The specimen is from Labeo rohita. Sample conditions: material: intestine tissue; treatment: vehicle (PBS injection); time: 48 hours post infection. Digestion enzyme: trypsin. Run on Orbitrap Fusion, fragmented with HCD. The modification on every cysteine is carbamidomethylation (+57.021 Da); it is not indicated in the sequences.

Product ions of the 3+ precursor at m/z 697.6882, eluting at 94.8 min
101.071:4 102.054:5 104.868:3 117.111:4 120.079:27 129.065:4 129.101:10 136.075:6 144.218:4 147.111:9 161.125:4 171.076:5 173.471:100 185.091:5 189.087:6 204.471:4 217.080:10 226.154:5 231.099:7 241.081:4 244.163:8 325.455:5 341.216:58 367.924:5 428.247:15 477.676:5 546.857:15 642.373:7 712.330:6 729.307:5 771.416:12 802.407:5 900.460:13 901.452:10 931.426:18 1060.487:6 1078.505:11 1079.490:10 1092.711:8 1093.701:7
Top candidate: TDTNKIEEFLEETLSPPK
Estimated probability: 99%
Next best: none in contention
Modifications: none; Precursor mass error: +0.4 ppm; Intensity explained: 50%; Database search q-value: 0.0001; Protein match: Chloride intracellular channel protein (ROHU_027148, A0A498MCJ8); Protein positions: 116-133; Order not fixed by the main ion series: T1-D2, T3-E8, T13-L14
Marked peaks: 102.054 = Imm-E | 120.079 = Imm-F | 129.101 = y(1)-H2O | 147.111 = y(1) | 185.091 = int SP | 189.087 = a(2) | 217.080 = b(2) | 226.154 = y(2)-H2O | 244.163 = y(2) | 341.216 = y(3) | 428.247 = y(4) | 642.373 = y(6) | 771.416 = y(7) | 900.460 = y(8) | 931.426 = b(8) | 1060.487 = b(9)-H2O | 1078.505 = b(9)